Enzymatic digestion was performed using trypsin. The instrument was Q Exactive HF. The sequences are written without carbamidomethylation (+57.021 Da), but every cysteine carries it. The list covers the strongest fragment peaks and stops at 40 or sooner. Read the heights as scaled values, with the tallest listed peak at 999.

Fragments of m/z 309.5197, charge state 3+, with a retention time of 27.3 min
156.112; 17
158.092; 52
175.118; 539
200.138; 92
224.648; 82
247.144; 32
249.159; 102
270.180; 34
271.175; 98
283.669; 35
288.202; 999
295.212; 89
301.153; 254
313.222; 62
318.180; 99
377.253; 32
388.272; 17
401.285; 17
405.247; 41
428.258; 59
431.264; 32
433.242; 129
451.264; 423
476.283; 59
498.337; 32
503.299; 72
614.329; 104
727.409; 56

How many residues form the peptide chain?
7 amino acid residues.

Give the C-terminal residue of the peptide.
It is arginine (R).

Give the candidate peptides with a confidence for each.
{"AKLYYLR": "very strong"}

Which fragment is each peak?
[(288.202, "y(2)"), (175.118, "y(1)"), (451.264, "y(3)"), (614.329, "y(4)"), (271.175, "y(2)-17"), (200.138, "b(2)"), (295.212, "b(3)-18"), (313.222, "b(3)"), (476.283, "b(4)"), (428.258, "y(6)^2"), (727.409, "y(5)"), (158.092, "y(1)-17"), (405.247, "internal KLY")]

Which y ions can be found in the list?
y1, y2, y3, y4, y5 and y6.

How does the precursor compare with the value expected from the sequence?
The expected m/z is 309.5201, making the error -1.4 ppm.

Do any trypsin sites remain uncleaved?
1 missed: after K2.